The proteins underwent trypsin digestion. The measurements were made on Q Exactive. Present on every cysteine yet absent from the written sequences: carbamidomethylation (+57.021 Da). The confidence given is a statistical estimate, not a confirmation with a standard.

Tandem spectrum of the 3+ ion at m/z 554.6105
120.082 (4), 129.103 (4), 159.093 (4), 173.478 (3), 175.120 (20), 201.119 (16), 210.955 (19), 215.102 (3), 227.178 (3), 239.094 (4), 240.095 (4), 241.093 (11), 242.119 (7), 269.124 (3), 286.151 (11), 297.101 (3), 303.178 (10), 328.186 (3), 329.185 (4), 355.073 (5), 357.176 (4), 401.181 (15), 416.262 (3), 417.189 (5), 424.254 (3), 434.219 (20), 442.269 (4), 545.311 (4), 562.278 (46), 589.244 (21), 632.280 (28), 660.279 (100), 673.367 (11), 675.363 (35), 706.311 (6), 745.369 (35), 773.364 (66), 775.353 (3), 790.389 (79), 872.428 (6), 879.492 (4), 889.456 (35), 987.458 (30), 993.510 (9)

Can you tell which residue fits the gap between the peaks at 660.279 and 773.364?
The peaks are 113.085 apart, matching leucine or isoleucine (L/I) with residue mass 113.084.

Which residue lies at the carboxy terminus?
The residue is arginine (R).

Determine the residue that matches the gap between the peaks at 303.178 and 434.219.
The gap comes to 131.041. The residue that fits is methionine (M), residue mass 131.040.

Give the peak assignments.
y1 +R 175.120
y2 +Q 303.178
y3 +M 434.219
y4 +Q 562.278
y5 +I 675.363
y6 +D 790.389
y7 +V 889.456
b2 +RE 286.151
b3 +D 401.181
b5 +MG 589.244
b6 +A 660.279
b7 +I 773.364
b8 +V 872.428
b9 +D 987.458
y3-NH3 417.189
b2-NH3 269.124
a6 632.280
a7 745.369
int VD 215.102
int IVD 328.186
int DIQ 357.176

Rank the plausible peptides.
REDMGAIVDIQMQR (firm)

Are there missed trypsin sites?
1, located after R1.

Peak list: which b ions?
b2, b3, b5, b6, b7, b8 and b9.

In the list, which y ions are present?
y1, y2, y3, y4, y5, y6 and y7.

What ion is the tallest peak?
The ion b6 accounts for m/z 660.279: the first 6 residues (REDMGA), charge 1+.